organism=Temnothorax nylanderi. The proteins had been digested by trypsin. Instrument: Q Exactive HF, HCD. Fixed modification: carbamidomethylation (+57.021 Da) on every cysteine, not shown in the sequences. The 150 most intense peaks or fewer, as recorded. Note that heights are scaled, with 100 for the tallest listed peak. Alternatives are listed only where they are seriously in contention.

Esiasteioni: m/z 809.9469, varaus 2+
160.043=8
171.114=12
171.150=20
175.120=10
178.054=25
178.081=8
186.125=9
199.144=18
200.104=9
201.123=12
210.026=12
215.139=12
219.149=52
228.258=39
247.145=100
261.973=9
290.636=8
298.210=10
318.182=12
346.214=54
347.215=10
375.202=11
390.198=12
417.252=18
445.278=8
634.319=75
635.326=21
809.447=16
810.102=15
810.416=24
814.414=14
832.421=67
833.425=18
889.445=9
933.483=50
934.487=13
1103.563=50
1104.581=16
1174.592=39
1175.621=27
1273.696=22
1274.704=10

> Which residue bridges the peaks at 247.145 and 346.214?
Taking the difference yields 99.069, in agreement with valine (V), residue mass 99.068.

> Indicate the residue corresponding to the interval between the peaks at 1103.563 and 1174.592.
A gap of 71.029 fits alanine (A), residue mass 71.037.

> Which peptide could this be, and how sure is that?
FVVVAGITPTPFGEGK
Assignment confidence: 99%

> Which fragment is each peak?
- y4, 390.198
- y6, 634.319
- y8, 832.421
- y9, 933.483
- y11, 1103.563
- y12, 1174.592
- y13, 1273.696
- b2, 247.145
- b3, 346.214
- b4, 445.278
- y2-H2O, 186.125
- y8-H2O, 814.414
- a2, 219.149
- internal VA, 171.114
- internal VV-CO, 171.150
- internal VV, 199.144
- internal IT, 215.139
- internal VVV, 298.210
- b3 M+1, 347.215
- y6 M+1, 635.326
- y8 M+1, 833.425
- y9 M+1, 934.487
- y13 M+1, 1274.704

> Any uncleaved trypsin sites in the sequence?
None.

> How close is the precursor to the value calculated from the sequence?
Calculated m/z 809.9456 implies an error of +1.6 ppm.

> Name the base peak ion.
That's b2 at m/z 247.145, in other words the first 2 residues (FV), charge 1+.